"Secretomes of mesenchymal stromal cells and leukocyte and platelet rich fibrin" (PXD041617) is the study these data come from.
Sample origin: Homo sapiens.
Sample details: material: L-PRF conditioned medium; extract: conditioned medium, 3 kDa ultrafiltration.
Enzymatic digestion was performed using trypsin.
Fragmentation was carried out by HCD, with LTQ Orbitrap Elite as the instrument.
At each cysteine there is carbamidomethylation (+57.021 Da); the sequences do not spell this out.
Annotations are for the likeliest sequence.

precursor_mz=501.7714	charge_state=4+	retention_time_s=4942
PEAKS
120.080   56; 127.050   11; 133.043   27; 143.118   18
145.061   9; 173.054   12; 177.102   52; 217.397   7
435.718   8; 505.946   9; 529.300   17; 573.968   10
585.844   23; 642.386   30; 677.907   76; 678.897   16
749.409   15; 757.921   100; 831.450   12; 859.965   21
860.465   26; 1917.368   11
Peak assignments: 529.30 y8++, 585.84 y9++, 642.39 y10++, 677.91 y11++, 757.92 y12++, 831.45 y13++, 859.97 y14++, 173.05 b2+, 749.41 y12-NH3++, 145.06 a2+, 120.08 immonium F, 133.04 immonium C(cam), 860.47 y14++ M+1
Leading candidate: DGLGFCALIHRHRPELI, probability 99%
Modifications: only the fixed ones | Calculated monoisotopic mass: 2003.0523 Da | Mass error: +2.1 ppm | Explained intensity: 75% | Cleavages seen: 8 of 16 | Protein's organism: Homo sapiens | Order not fixed by the main ion series: D1-G2, H10-I17